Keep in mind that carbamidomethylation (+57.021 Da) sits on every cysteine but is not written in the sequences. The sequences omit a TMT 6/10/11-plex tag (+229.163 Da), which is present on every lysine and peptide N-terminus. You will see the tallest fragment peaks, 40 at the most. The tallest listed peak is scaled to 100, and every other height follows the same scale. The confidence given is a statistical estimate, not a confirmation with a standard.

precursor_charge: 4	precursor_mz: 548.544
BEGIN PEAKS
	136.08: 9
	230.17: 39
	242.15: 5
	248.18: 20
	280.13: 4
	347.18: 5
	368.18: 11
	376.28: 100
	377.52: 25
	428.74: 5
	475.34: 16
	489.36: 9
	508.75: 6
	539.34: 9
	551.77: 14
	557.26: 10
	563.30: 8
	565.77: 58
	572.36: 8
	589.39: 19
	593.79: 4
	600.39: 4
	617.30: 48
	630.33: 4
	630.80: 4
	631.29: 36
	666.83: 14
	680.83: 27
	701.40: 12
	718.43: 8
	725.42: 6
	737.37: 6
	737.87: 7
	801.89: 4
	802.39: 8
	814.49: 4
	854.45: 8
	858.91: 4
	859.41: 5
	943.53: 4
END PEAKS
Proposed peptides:
  AFDRHCNMVLENVK | 0.99
Formula: C89[13C]8H157N25[15N]2O26S2 | Share of listed intensity explained: 66% | Cleavages seen: 10 of 13 | Protein: Small nuclear ribonucleoprotein Sm D2 (SNRPD2, P62316)
Assigned peaks:
mz,ion
376.28,y1
475.34,y2
589.39,y3
718.43,y4
563.30,b3
428.74,b5^2
508.75,b6^2
565.77,b7^2
377.52,b7^3
631.29,b8^2
680.83,b9^2
737.37,b10^2
801.89,b11^2
858.91,b12^2
572.36,y3-NH3
814.49,y5-NH3
557.26,b7-NH3^2
230.17,whole tag
737.87,b10^2 iso1
859.41,b12^2 iso1

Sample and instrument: Source species: Homo sapiens. Experimental condition: material: lung tissue; clinical group: never-smoker lung adenocarcinoma without EGFR or ALK alteration; extract: tryptic peptides, high-pH reversed-phase fraction, global proteome; fraction: 10. Digestion enzyme: trypsin. Setup: Q Exactive, HCD.